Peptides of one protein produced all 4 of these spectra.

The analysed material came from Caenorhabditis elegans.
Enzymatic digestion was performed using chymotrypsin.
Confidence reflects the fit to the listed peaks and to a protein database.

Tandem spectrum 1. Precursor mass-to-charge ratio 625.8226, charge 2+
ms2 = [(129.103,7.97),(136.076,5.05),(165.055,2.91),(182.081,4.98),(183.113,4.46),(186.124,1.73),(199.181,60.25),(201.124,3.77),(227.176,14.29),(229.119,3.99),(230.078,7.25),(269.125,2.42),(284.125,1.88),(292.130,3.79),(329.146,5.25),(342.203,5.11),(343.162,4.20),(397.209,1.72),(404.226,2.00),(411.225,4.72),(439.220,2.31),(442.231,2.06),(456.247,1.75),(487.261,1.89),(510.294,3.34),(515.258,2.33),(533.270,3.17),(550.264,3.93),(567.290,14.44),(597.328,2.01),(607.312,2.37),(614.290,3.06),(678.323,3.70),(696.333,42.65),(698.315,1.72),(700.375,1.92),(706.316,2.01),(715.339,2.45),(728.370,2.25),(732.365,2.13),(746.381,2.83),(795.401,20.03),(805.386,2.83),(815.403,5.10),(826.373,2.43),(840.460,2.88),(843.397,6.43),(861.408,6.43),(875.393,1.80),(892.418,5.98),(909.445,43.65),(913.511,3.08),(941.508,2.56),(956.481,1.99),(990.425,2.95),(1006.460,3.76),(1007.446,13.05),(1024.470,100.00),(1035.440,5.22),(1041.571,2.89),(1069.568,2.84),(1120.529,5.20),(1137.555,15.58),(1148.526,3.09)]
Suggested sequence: LLDNVERTQY (99%)
Peak assignments: 136.076 -> imm. Y, 182.081 -> y1, 199.181 -> a2, 201.124 -> int LD-CO, 227.176 -> b2, 229.119 -> int LD, 230.078 -> int DN, 292.130 -> y2-H2O, 329.146 -> int DNV, 342.203 -> b3, 343.162 -> int LDN, 439.220 -> b4-NH3, 442.231 -> int LDNV, 456.247 -> b4, 515.258 -> int ERTQ, 550.264 -> y4-NH3, 567.290 -> y4, 678.323 -> y5-H2O, 696.333 -> y5, 795.401 -> y6, 840.460 -> b7, 892.418 -> y7-NH3, 909.445 -> y7, 913.511 -> a8, 941.508 -> b8, 1006.460 -> y8-H2O, 1007.446 -> y8-NH3, 1024.470 -> y8, 1041.571 -> a9, 1069.568 -> b9, 1120.529 -> y9-NH3, 1137.555 -> y9

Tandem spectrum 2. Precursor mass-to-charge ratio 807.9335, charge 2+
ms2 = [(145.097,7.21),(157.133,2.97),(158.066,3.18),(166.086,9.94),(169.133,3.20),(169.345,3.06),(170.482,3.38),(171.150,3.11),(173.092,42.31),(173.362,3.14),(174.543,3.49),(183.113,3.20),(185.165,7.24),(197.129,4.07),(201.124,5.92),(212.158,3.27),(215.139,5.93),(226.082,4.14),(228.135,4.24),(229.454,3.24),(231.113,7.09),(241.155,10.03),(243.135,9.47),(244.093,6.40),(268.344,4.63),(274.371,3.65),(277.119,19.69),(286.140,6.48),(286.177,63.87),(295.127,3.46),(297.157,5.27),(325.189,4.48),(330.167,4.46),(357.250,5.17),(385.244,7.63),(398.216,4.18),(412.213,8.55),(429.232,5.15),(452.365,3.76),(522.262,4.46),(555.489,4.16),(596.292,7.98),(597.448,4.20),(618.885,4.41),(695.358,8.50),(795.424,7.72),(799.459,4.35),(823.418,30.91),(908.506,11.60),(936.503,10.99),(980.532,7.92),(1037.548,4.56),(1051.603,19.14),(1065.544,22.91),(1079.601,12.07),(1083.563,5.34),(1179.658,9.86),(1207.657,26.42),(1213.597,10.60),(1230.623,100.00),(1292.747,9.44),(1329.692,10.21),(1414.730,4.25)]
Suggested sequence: TALVPNRNNVQIEF (99%)
Peak assignments: 145.097 -> a2, 166.086 -> y1, 169.133 -> int VP-CO, 173.092 -> b2, 197.129 -> int VP, 215.139 -> int IE-CO, 228.135 -> int VQ, 243.135 -> int IE, 277.119 -> y2-H2O, 286.177 -> b3, 295.127 -> y2, 357.250 -> a4, 385.244 -> b4, 596.292 -> int PNRNN, 695.358 -> int PNRNNV, 980.532 -> b9, 1051.603 -> a10, 1079.601 -> b10, 1179.658 -> a11, 1207.657 -> b11, 1213.597 -> y10-NH3, 1230.623 -> y10, 1329.692 -> y11

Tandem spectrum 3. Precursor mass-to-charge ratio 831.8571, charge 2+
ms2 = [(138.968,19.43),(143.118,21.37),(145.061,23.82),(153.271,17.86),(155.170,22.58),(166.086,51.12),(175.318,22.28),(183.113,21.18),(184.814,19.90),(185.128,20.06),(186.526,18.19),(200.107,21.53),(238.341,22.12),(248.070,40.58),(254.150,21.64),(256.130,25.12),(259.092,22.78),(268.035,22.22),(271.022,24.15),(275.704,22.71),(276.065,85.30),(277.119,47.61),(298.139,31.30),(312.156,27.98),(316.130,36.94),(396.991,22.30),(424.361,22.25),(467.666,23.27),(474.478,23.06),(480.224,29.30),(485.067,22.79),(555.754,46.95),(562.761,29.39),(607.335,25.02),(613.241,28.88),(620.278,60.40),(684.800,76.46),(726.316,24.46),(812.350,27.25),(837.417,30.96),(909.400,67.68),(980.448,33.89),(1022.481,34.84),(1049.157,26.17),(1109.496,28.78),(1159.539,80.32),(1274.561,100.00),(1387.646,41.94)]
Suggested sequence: DC[+57.0215]IDHLRAEEEEF (99%)
Peak assignments: 166.086 -> y1, 248.070 -> a2, 259.092 -> int EE, 276.065 -> b2, 277.119 -> y2-H2O, 555.754 -> b9 2+, 620.278 -> b10 2+, 684.800 -> b11 2+, 909.400 -> y7, 1022.481 -> y8, 1159.539 -> y9, 1274.561 -> y10, 1387.646 -> y11

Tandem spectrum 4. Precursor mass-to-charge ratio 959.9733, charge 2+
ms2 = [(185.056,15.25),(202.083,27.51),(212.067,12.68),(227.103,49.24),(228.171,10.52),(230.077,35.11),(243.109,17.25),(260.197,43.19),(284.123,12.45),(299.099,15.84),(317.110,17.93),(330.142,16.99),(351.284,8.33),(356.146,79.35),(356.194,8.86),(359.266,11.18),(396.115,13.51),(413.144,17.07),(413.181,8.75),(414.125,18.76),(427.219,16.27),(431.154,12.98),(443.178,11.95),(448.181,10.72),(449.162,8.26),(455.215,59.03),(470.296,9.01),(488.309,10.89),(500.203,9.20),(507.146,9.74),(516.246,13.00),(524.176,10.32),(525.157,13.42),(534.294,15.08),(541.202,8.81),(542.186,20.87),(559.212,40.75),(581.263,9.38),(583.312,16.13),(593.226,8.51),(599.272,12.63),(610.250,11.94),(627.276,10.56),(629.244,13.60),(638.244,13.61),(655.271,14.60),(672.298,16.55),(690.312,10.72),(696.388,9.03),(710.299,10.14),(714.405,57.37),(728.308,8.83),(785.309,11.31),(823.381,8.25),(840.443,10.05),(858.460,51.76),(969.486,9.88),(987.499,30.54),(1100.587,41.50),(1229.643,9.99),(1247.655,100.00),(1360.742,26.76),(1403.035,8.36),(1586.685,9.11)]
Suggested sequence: DNSNQIFLEGSPEEVKL (99%)
Peak assignments: 202.083 -> a2, 212.067 -> b2-H2O, 227.103 -> int PE, 228.171 -> int VK, 230.077 -> b2, 243.109 -> int NQ, 260.197 -> y2, 299.099 -> b3-H2O, 317.110 -> b3, 330.142 -> int SNQ, 356.146 -> int PEE, 356.194 -> int NQI, 359.266 -> y3, 413.144 -> b4-H2O, 414.125 -> b4-NH3, 431.154 -> b4, 443.178 -> int SPEE, 455.215 -> int PEEV, 470.296 -> y4-H2O, 488.309 -> y4, 541.202 -> b5-H2O, 542.186 -> b5-NH3, 559.212 -> b5, 583.312 -> int PEEVK, 655.271 -> b6-NH3, 672.298 -> b6, 696.388 -> y6-H2O, 714.405 -> y6, 840.443 -> y8-H2O, 858.460 -> y8, 969.486 -> y9-H2O, 987.499 -> y9, 1100.587 -> y10, 1229.643 -> y11-H2O, 1247.655 -> y11, 1360.742 -> y12

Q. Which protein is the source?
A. K Homology domain-containing protein (vgln-1, Q17832).

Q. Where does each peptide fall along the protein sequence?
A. TALVPNRNNVQIEF (372-385), DNSNQIFLEGSPEEVKL (386-402), DCIDHLRAEEEEF (1136-1148), LLDNVERTQY (1149-1158).

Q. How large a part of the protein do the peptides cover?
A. 54/1220 residues (4%).